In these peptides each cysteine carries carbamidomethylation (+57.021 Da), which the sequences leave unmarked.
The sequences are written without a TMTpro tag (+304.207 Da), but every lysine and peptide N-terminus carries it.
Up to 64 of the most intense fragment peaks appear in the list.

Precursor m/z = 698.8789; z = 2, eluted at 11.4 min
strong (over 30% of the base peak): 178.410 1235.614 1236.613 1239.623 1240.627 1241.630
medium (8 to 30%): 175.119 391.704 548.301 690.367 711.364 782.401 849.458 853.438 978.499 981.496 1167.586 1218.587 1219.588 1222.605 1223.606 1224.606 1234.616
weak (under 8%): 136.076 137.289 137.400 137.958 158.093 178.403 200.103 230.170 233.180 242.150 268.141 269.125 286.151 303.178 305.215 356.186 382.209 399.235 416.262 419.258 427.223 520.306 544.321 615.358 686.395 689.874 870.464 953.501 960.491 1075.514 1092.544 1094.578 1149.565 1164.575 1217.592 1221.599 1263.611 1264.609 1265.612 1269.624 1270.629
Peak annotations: 175.119 is y1, 303.178 is y2, 416.262 is y3, 544.321 is y4, 615.358 is y5, 686.395 is y6, 849.458 is y7, 978.499 is y8, 419.258 is b1, 548.301 is b2, 711.364 is b3, 782.401 is b4, 853.438 is b5, 981.496 is b6, 1094.578 is b7, 158.093 is y1-NH3, 286.151 is y2-NH3, 399.235 is y3-NH3, 960.491 is y8-H2O, 520.306 is a2, 953.501 is a6, 689.874 is precursor-H2O++, 690.367 is precursor-NH3++, 136.076 is immonium Y, 305.215 is tag ion
Sequences that fit:
1. NEYAAQLQR: 99%
Mods: only the fixed ones | Molecular formula: C54[13C]7H98N16[15N]2O19 | Calculated mass: 1395.7431 Da | Mass error: +0.1 ppm | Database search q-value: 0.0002 | Protein: Cdc42-interacting protein 4 (TRIP10, Q15642) | Location: 188-196 | Residues whose order the peaks leave open: none

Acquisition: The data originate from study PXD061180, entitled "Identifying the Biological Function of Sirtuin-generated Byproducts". Species of origin: Homo sapiens. Conditions of this sample: strain: HCT116; material: cell lysate; extract: soluble fraction after 48-58 °C heat gradient; multiplexed treatments: water control, O-acetyl-ADP-ribose, ADP-ribose, nicotinamide, NAD, AMP (1 mM each). Digestion of the proteins employed trypsin. Measured on Orbitrap Fusion Lumos (HCD).